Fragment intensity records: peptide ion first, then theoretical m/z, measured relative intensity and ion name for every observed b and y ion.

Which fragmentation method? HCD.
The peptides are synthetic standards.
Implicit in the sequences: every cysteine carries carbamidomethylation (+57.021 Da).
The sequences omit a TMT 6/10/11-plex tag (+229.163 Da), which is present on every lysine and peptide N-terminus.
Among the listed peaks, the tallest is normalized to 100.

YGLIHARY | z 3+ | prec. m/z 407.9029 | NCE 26
273.643:62 [y4 2+]
330.185:4 [y5 2+]
338.182:3 [y2]
407.245:10 [b5 2+]
409.219:71 [y3]
546.278:61 [y4]
563.339:100 [b3]
659.362:4 [y5]
676.423:59 [b4]

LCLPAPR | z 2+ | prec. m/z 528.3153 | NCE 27
175.119:26 [y1]
272.172:15 [y2]
343.254:43 [b1]
440.262:31 [y4]
503.285:18 [b2]
553.346:12 [y5]
616.369:49 [b3]
713.376:45 [y6]
784.459:100 [b5]
881.512:9 [b6]

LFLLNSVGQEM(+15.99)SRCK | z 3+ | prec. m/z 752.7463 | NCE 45
268.657:1 [y2 2+]
343.254:94 [b1]
346.707:25 [y3 2+]
376.276:37 [y1]
390.223:14 [y4 2+]
490.323:100 [b2]
536.306:34 [y2]
603.407:93 [b3]
692.407:5 [y3]
716.491:44 [b4]
779.440:6 [y4]
827.416:2 [y12 2+]
830.534:29 [b5]
917.566:18 [b6]
957.492:2 [y14 2+]
1016.634:4 [b7]
1201.714:2 [b9]

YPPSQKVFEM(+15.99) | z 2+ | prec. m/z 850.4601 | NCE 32
166.053:2 [y1]
393.234:100 [b1]
442.164:1 [y3]
490.286:7 [b2]
580.347:10 [b6 2+]
605.821:4 [y8 2+]
629.882:15 [b7 2+]
654.347:40 [y9 2+]
674.371:2 [b4]
703.416:12 [b8 2+]
767.937:22 [b9 2+]
802.430:3 [b5]
898.491:1 [y5]
1113.581:2 [y7]
1210.634:5 [y8]
1307.687:25 [y9]

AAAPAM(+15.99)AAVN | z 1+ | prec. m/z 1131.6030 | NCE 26
301.207:8 [b1]
372.244:20 [b2]
443.282:94 [b3]
521.239:2 [y5]
540.334:4 [b4]
611.371:22 [b5]
689.329:52 [y7]
758.407:22 [b6]
760.366:15 [y8]
829.444:30 [b7]
831.403:7 [y9]
900.481:48 [b8]
999.549:100 [b9]

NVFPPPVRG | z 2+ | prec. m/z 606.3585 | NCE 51
232.140:6 [y2]
331.209:2 [y3]
344.213:83 [b1]
428.262:8 [y4]
443.282:100 [b2]
525.314:16 [y5]
590.350:64 [b3]
622.367:20 [y6]
769.436:3 [y7]
868.504:1 [y8]

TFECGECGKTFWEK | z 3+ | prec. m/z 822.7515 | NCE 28
331.218:50 [b1]
376.276:100 [y1]
505.318:50 [y2]
607.329:50 [b3]
677.400:50 [y7 2+]
691.398:75 [y3]
757.416:100 [y8 2+]
764.370:100 [b9 2+]
814.894:75 [b10 2+]
838.466:50 [y4]
850.448:50 [y10 2+]
888.428:50 [b11 2+]
930.463:75 [y11 2+]
939.514:50 [y5]
953.424:25 [b6]
981.468:25 [b12 2+]
994.984:25 [y12 2+]
1045.990:25 [b13 2+]
1068.518:50 [y13 2+]

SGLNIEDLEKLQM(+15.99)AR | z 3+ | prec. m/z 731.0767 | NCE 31
175.119:37 [y1]
246.156:11 [y2]
317.202:15 [b1]
374.224:7 [b2]
393.191:3 [y3]
487.308:16 [b3]
496.300:23 [y6 2+]
521.250:5 [y4]
560.821:4 [y7 2+]
601.351:34 [b4]
617.363:100 [y8 2+]
634.334:7 [y5]
674.876:17 [y9 2+]
714.435:16 [b5]
739.398:4 [y10 2+]
779.448:37 [b10 2+]
795.940:2 [y11 2+]
835.990:30 [b11 2+]
843.477:21 [b6]
852.961:5 [y12 2+]
900.019:28 [b12 2+]
909.503:3 [y13 2+]
938.014:8 [y14 2+]
958.504:92 [b7]
973.537:8 [b13 2+]
991.592:2 [y6]
1009.056:20 [b14 2+]
1071.588:5 [b8]
1120.635:2 [y7]
1200.631:14 [b9]

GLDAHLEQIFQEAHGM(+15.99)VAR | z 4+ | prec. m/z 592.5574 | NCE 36
175.119:13 [y1]
246.156:5 [y2]
343.674:16 [y6 2+]
345.224:5 [y3]
362.203:73 [b5 2+]
379.192:5 [y7 2+]
400.276:2 [b2]
418.745:21 [b6 2+]
483.266:36 [b7 2+]
515.303:89 [b3]
547.296:79 [b8 2+]
549.281:32 [y5]
581.277:10 [y10 2+]
586.340:100 [b4]
603.838:36 [b9 2+]
637.819:6 [y11 2+]
677.372:12 [b10 2+]
686.340:14 [y6]
701.848:2 [y12 2+]
723.399:22 [b5]
741.401:10 [b11 2+]
757.377:13 [y7]
766.370:4 [y13 2+]
805.922:10 [b12 2+]
822.912:2 [y14 2+]
836.483:4 [b6]
841.441:2 [b13 2+]
886.420:8 [y8]
965.525:4 [b7]
1014.479:5 [y9]
1093.584:2 [b8]
1161.547:5 [y10]

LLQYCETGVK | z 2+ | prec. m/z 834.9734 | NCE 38
343.254:100 [b1]
376.276:71 [y1]
456.338:56 [b2]
475.344:11 [y2]
532.366:30 [y3]
584.397:53 [b3]
633.413:29 [y4]
747.460:15 [b4]
762.456:13 [y5]
907.491:8 [b5]
922.487:18 [y6]
1036.533:9 [b6]
1085.550:15 [y7]
1137.581:5 [b7]
1194.603:8 [b8]
1213.608:7 [y8]
1293.671:5 [b9]
1326.693:8 [y9]

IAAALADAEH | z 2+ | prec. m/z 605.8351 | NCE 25
156.077:100 [y1]
285.119:11 [y2]
343.254:6 [b1]
356.156:12 [y3]
414.291:4 [b2]
471.183:4 [y4]
485.328:4 [b3]
542.221:2 [y5]
556.366:9 [b4]
669.450:6 [b5]
740.487:4 [b6]
855.514:7 [b7]
926.551:3 [b8]
1055.593:6 [b9]

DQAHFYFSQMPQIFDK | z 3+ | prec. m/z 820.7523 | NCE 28
341.180:14 [b4 2+]
376.276:36 [y1]
414.714:27 [b5 2+]
488.787:41 [y6 2+]
491.303:14 [y2]
496.245:27 [b6 2+]
554.307:5 [y7 2+]
569.780:32 [b7 2+]
613.296:23 [b8 2+]
638.371:36 [y3]
677.325:64 [b9 2+]
681.352:14 [b4]
742.845:45 [b10 2+]
751.455:23 [y4]
828.420:14 [b5]
855.401:14 [b12 2+]
879.514:9 [y5]
911.943:5 [b13 2+]
976.567:100 [y6]
991.484:5 [b6]
1107.607:9 [y7]
1138.552:9 [b7]
1353.642:5 [b9]
1484.683:14 [b10]

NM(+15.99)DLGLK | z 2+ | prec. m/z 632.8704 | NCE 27
344.213:30 [b1]
376.276:47 [y1]
489.360:8 [y2]
491.249:9 [b2]
546.381:32 [y3]
606.275:84 [b3]
659.465:100 [y4]
719.360:8 [b4]
774.492:10 [y5]
889.465:8 [b6]
921.528:3 [y6]